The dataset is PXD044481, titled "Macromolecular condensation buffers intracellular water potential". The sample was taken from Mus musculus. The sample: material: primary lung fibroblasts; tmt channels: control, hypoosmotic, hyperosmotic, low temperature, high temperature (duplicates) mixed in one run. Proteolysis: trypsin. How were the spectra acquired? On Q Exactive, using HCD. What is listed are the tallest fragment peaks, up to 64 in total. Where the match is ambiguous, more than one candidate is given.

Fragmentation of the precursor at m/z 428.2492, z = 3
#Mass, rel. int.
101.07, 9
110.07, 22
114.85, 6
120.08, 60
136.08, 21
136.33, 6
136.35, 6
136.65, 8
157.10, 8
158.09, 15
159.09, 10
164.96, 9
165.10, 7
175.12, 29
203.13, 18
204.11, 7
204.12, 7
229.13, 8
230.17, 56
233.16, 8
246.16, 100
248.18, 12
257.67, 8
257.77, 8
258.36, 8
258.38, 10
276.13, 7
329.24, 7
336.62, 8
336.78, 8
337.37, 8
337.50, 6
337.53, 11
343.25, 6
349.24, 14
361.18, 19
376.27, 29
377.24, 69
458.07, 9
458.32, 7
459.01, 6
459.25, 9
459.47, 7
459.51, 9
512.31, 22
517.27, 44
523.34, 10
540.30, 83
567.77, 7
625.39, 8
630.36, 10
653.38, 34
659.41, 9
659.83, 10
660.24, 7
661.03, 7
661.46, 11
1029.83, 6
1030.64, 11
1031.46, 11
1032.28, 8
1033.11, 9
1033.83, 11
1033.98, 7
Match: (tmt)-FYLLGVDAR (confidence 99%)
Formula: C58[13C]4H96N13[15N]O15
Calculated mass: 1281.7284 Da
Precursor error: -2.1 ppm
Matched intensity: 58%
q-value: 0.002
Neutral mass: 1281.726 Da
Residues the ladder does not order: G5-V6
Assignments: 175.12 [y(1)+] | 246.16 [y(2)+] | 361.18 [y(3)+] | 517.27 [y(5)+] | 630.36 [y(6)+] | 377.24 [b(1)+] | 540.30 [b(2)+] | 653.38 [b(3)+] | 158.09 [y(1)-NH3+] | 229.13 [y(2)-NH3+] | 349.24 [a(1)+] | 512.31 [a(2)+] | 625.39 [a(3)+] | 157.10 [int. GV] | 120.08 [immonium F] | 136.08 [immonium Y] | 230.17 [tag ion]